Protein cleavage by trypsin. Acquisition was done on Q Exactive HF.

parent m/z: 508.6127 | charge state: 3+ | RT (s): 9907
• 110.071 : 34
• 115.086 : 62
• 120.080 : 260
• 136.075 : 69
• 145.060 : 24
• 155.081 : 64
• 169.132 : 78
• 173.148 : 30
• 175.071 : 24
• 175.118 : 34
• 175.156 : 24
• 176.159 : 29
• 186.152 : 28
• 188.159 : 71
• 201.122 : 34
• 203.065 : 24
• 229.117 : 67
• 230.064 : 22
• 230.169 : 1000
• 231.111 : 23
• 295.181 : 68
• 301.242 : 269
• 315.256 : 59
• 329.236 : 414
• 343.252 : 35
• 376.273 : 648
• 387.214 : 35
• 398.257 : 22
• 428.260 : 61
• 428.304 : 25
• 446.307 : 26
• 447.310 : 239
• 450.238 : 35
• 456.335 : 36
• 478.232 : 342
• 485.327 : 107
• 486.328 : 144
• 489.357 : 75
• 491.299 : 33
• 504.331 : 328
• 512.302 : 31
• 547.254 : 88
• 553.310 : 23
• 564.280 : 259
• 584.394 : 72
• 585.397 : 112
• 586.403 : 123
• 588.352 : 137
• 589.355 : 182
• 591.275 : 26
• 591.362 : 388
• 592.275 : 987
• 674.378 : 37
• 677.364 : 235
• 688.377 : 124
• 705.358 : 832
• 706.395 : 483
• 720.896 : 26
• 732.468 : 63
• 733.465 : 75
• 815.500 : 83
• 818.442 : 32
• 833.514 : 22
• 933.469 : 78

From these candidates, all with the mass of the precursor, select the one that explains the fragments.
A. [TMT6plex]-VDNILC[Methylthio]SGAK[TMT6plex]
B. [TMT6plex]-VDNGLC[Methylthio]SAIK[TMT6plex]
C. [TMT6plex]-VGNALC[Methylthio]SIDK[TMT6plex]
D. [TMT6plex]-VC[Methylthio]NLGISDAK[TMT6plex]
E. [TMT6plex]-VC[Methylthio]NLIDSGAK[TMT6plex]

E, that is, [TMT6plex]-VC[Methylthio]NLIDSGAK[TMT6plex]. Matching the b and y ions to the spectrum gives 6 for A, 3 for B, 3 for C, 6 for D and 11 for E.

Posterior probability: 99%
Annotated peaks:
145.060 int SG
175.071 int DS-CO
201.122 int ID-CO
203.065 int DS
229.117 int ID
230.169 intact tag
301.242 a(1)
329.236 b(1)
376.273 y(1)
447.310 y(2)
450.238 a(2)
478.232 b(2)
504.331 y(3)
564.280 a(3)
591.362 y(4)
592.275 b(3)
677.364 a(4)
688.377 y(5)-H2O
705.358 b(4)
706.395 y(5)
818.442 b(5)
933.469 b(6)